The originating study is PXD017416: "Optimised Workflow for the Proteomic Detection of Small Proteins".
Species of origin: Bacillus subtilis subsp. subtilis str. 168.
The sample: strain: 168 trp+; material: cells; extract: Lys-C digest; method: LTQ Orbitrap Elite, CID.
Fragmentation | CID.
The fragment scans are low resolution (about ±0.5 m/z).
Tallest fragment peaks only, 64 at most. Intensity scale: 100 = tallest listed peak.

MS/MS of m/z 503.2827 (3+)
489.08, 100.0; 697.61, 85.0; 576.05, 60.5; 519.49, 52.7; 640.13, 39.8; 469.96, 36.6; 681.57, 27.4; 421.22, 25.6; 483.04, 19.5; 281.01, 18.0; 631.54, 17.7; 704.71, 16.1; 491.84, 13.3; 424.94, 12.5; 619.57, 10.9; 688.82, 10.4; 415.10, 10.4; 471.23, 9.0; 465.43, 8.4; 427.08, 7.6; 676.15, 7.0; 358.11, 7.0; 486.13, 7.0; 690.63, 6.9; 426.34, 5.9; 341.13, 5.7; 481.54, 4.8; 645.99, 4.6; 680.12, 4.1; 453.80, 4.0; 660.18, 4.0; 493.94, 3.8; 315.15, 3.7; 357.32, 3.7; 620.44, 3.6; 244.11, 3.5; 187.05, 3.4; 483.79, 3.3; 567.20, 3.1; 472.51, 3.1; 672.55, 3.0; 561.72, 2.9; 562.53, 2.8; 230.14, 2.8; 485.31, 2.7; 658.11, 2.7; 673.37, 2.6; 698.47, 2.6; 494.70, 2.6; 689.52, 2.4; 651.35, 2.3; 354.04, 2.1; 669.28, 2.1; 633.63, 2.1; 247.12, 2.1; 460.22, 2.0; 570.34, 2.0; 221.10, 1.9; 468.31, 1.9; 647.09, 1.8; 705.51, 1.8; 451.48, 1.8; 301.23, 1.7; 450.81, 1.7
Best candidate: [+43.0058]-ADQLVSHLRNIAK (0.80); else another sequence or form (0.20)
Precursor neutral mass: 1506.826 Da
Annotated peaks: 697.61 y12++ | 576.05 y10++ | 519.49 y9++ | 640.13 y11++ | 469.96 y8++ | 681.57 b12++ | 471.23 b4 | 465.43 y12+++ | 358.11 b3 | 230.14 b2 | 570.34 b5